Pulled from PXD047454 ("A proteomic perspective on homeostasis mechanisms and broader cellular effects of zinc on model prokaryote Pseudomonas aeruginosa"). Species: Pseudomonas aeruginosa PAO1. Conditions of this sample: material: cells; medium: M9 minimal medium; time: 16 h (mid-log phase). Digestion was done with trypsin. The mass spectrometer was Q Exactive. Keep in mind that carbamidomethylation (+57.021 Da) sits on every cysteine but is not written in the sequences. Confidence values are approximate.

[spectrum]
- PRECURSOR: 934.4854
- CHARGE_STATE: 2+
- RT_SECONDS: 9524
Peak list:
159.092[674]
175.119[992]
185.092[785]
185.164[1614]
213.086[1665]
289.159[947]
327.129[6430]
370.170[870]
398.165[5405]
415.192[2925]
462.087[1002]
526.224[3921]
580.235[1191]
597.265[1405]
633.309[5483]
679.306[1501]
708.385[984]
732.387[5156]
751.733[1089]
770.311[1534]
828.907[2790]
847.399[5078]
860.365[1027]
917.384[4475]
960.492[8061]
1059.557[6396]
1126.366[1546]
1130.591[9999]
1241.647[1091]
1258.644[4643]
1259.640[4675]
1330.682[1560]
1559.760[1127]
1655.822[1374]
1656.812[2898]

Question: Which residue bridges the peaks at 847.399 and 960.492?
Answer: The match is leucine or isoleucine (L/I): gap 113.093, residue mass 113.084.

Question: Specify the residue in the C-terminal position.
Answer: Arginine, i.e. R.

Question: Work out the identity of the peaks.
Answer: 175.119 (y1), 289.159 (y2), 633.309 (y5), 732.387 (y6), 847.399 (y7), 960.492 (y8), 1059.557 (y9), 1130.591 (y10), 1258.644 (y11), 1655.822 (y15), 1241.647 (y11-NH3), 185.164 (a2), 185.092 (internal-PD-CO), 213.086 (internal-PD), 327.129 (internal-PDN), 398.165 (internal-PDNA), 526.224 (internal-PDNAQ), 597.265 (internal-PDNAQA), 159.092 (immonium W), 1259.640 (y11 iso1)

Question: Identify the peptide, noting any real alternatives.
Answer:
- VLPDNAQAVIDVASWNR (firm)

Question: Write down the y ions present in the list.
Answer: y1, y2, y5, y6, y7, y8, y9, y10, y11 and y15.